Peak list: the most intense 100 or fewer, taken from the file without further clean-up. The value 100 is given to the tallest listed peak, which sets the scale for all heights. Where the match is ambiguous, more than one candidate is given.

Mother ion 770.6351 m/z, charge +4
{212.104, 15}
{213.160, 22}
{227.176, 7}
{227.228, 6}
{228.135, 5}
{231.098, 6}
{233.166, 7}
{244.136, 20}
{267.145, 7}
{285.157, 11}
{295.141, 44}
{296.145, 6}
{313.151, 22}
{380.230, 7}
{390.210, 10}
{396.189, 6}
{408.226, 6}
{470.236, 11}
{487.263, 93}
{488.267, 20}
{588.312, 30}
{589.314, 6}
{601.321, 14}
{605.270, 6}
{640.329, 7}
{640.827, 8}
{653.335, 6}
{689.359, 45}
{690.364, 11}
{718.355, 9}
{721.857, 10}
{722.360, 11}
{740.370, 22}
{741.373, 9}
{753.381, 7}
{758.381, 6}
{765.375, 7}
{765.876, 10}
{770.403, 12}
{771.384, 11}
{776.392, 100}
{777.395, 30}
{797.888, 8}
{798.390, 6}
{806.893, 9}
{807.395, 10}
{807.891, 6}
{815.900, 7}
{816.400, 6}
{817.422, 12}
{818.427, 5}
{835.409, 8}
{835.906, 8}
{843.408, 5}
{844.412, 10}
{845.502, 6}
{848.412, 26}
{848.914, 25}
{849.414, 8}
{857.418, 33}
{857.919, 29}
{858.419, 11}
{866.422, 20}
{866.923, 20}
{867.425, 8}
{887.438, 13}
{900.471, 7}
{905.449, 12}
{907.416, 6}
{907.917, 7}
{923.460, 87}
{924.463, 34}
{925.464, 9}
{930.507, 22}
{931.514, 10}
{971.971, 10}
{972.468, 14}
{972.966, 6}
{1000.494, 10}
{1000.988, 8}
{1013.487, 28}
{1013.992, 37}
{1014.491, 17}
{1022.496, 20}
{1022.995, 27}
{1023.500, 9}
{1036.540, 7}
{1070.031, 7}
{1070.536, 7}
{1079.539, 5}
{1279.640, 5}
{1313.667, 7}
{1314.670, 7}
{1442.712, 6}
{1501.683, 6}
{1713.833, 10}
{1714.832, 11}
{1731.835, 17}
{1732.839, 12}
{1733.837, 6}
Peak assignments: 212.104 (int. PGG) | 213.160 (b2) | 227.176 (int. IL) | 244.136 (y5^2) | 313.151 (int. TPGG) | 390.210 (y4) | 470.236 (y5-NH3) | 487.263 (y5) | 488.267 (y5 iso1) | 588.312 (y6) | 589.314 (y6 iso1) | 640.329 (b12^2) | 640.827 (b12^2 iso1) | 689.359 (y7) | 690.364 (y7 iso1) | 721.857 (b13^2) | 722.360 (b13^2 iso1) | 758.381 (y8-H2O) | 765.375 (b14^2) | 765.876 (b14^2 iso1) | 776.392 (y8) | 777.395 (y8 iso1) | 806.893 (b15-H2O^2) | 807.395 (b15-H2O^2 iso1) | 807.891 (b15-H2O^2 iso2) | 815.900 (b15^2) | 816.400 (b15^2 iso1) | 817.422 (b8) | 818.427 (b8 iso1) | 857.418 (b16-H2O^2) | 857.919 (b16-H2O^2 iso1) | 858.419 (b16-H2O^2 iso2) | 866.422 (b16^2) | 866.923 (b16^2 iso1) | 867.425 (b16^2 iso2) | 905.449 (y9-H2O) | 923.460 (y9) | 924.463 (y9 iso1) | 925.464 (y9 iso2) | 930.507 (b9) | 931.514 (b9 iso1) | 971.971 (b19^2) | 972.468 (b19^2 iso1) | 972.966 (b19^2 iso2) | 1013.487 (b20-H2O^2) | 1013.992 (b20-H2O^2 iso1) | 1014.491 (b20-H2O^2 iso2) | 1022.496 (b20^2) | 1022.995 (b20^2 iso1) | 1023.500 (b20^2 iso2) | 1036.540 (y10) | 1070.031 (b21-H2O^2) | 1070.536 (b21-H2O^2 iso1) | 1279.640 (b12) | 1442.712 (b13) | 1713.833 (b16-H2O) | 1714.832 (b16-H2O iso1) | 1731.835 (b16) | 1732.839 (b16 iso1) | 1733.837 (b16 iso2)
Shortlist:
1. VILN[Ammonia-loss]DAAHLPHDYSTTPGGTLFSTTPGGTR (leaning)

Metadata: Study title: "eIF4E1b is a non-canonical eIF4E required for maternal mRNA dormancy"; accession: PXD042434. The sample under study is from Danio rerio. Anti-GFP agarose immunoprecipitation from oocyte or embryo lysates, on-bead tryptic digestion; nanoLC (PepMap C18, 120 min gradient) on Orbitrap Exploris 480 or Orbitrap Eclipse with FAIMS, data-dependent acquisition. Digestion protease: trypsin. The method of fragmentation was HCD.